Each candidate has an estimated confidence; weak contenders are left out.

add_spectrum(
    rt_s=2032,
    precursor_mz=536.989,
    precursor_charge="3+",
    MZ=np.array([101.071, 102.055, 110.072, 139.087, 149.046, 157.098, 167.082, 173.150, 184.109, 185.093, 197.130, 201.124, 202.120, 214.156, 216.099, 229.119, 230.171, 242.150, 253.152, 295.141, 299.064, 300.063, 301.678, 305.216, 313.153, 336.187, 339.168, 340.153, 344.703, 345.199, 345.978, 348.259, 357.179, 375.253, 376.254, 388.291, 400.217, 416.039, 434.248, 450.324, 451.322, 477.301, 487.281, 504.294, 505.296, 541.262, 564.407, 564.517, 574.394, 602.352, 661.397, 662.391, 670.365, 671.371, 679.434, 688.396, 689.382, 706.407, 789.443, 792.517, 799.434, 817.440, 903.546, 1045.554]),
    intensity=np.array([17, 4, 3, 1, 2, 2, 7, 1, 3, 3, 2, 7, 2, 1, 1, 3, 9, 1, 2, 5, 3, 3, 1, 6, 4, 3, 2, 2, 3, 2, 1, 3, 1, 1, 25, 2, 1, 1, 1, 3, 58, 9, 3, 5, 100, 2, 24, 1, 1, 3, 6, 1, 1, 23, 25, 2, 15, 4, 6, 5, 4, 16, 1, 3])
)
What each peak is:
- y1, 451.322
- y2, 564.407
- y3, 679.434
- y4, 792.517
- b1, 376.254
- b2, 505.296
- b3, 602.352
- b4, 689.382
- b5, 817.440
- b7, 1045.554
- y5-NH3, 903.546
- b2-H2O, 487.281
- b4-H2O, 671.371
- b5-H2O, 799.434
- a1, 348.259
- a2, 477.301
- a5, 789.443
- internal-PS-CO, 157.098
- internal-PS-H2O, 167.082
- internal-PS, 185.093
- internal-LD-CO, 201.124
- internal-QL-CO, 214.156
- internal-SQ, 216.099
- internal-LD, 229.119
- internal-QL, 242.150
- internal-PSQ-H2O, 295.141
- internal-PSQ, 313.153
- internal-QLD, 357.179
- internal-PSQLD, 541.262
- immonium Q, 101.071
- immonium E, 102.055
- intact tag, 305.216
Match: (+304.21)-AEPSQLDIK(+304.21)
Probability: 99%
Also possible: none
Mods: a TMTpro tag on the N-terminus and a TMTpro tag on K9; Chemical formula: C59[13C]14H123N13[15N]4O22; Theoretical neutral mass: 1607.9380 Da; Intensity explained: 83%; Bonds covered: 8 of 8; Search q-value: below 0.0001; Protein's organism: Mus musculus; Observed mass: 1607.945 Da; Order taken from the database: none

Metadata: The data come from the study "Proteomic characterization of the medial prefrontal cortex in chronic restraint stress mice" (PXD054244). Sample species: Mus musculus. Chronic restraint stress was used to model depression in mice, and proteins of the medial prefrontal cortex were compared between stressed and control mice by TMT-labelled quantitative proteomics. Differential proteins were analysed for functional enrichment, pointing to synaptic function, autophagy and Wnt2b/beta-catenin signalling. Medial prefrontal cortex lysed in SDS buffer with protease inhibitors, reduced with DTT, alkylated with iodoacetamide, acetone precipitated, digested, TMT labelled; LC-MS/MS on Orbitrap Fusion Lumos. Sample conditions: material: medial prefrontal cortex. Digested with trypsin. Spectrometer: Orbitrap Fusion Lumos.